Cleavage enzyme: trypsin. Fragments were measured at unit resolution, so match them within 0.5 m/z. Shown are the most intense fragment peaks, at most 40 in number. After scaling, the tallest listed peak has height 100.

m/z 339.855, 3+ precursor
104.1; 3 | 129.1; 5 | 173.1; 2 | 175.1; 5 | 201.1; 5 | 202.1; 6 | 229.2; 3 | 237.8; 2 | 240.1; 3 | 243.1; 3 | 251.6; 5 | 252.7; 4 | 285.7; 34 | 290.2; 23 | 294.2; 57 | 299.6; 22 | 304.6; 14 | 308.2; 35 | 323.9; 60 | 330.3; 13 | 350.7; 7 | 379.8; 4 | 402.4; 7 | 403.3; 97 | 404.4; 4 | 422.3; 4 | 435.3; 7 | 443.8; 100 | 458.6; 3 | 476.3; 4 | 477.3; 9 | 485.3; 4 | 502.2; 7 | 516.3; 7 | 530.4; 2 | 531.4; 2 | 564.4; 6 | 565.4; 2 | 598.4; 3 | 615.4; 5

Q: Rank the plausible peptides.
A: MKNQLIDR
Posterior probability: 99%

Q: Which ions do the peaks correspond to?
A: y1 175.1, b4^2 251.6, y2 290.2, b5-NH3^2 or b5-H2O^2 299.6, b5^2 308.2, y6^2 379.8, y3 403.3, y3 isotope 404.4, b7^2 422.3, y7^2 443.8, b4-NH3 485.3, b4 502.2, y4 516.3, b5 615.4

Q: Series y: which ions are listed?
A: y1, y2, y3, y4, y6 and y7.

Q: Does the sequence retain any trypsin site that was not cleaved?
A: 1, namely after K2.